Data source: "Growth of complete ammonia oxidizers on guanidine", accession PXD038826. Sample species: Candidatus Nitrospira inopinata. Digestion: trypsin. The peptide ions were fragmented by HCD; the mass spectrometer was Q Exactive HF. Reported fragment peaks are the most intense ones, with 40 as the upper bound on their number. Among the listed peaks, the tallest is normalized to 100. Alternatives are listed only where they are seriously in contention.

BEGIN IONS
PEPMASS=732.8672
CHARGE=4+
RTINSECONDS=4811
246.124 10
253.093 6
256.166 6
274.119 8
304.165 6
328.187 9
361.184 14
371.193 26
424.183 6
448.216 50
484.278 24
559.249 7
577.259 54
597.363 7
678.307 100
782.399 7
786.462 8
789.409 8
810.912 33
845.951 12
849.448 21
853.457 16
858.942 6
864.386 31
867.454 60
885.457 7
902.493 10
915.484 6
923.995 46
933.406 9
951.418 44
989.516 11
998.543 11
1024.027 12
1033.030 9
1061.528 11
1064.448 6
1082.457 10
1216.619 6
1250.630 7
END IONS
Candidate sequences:
* [Carbamyl]-LVDILHDPDQRFAGLLMSWTESGER (0.85)
Molecular formula: C128H198N36O41S
Calculated mass: 2927.4236 Da
Explained intensity: 89%
Bonds covered: 17 of 24
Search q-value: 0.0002
Protein match: Ammonia monooxygenase, subunit B (amoB, A0A0S4KWM9)
Protein positions: 377-401
Species: Candidatus Nitrospira
Residues the ladder does not order: L1-V2, H6-D7, P8-D9, Q10-A13, E24-R25
Peak assignments:
- 246.124: int. SW-28
- 253.093: int. HD
- 256.166: b2
- 274.119: int. SW
- 304.165: y2
- 328.187: int. VDI
- 361.184: y3
- 371.193: b3
- 424.183: y7-17^2
- 448.216: y4
- 484.278: b4
- 559.249: y5-18
- 577.259: y5
- 597.363: b5
- 678.307: y6
- 782.399: b13^2
- 810.912: b14^2
- 849.448: b7
- 858.942: b15-17^2
- 864.386: y7
- 867.454: b15^2
- 915.484: b16-17^2
- 923.995: b16^2
- 933.406: y8-18
- 951.418: y8
- 989.516: b17^2
- 1024.027: b18-18^2
- 1033.030: b18^2
- 1061.528: b9
- 1064.448: y9-18
- 1082.457: y9